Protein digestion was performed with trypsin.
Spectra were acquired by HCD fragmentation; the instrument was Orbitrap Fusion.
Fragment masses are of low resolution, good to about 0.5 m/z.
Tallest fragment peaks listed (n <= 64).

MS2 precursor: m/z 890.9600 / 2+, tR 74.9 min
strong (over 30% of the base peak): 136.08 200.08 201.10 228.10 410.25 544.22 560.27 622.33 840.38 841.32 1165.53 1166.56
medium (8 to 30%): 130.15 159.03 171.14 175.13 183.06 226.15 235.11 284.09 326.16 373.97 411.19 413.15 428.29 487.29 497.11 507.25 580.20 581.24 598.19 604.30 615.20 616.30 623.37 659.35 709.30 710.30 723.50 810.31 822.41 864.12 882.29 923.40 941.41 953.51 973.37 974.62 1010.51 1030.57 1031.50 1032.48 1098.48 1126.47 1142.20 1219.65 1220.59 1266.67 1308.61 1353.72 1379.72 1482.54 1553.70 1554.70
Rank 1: QVAESTPDIPKAPWEI (99%)
Modified residues: none; Error: +0.6 ppm; Share of listed intensity explained: 47%; Cleavages seen: 9 of 15; Observed mass: 1779.905 Da
Fragment ions: 159.03 immonium W; 200.08 a2; 228.10 b2; 410.25 b4-18; 428.29 b4; 487.29 a5; 497.11 b5-18; 544.22 y4; 598.19 b6-18; 615.20 y5; 810.31 b8-18; 822.41 y7-18; 840.38 y7; 841.32 y7 M+1; 923.40 b9-18; 941.41 b9; 953.51 y8; 1165.53 y10; 1219.65 b12-18; 1266.67 y11; 1353.72 y12; 1482.54 y13; 1553.70 y14; 1554.70 y14 M+1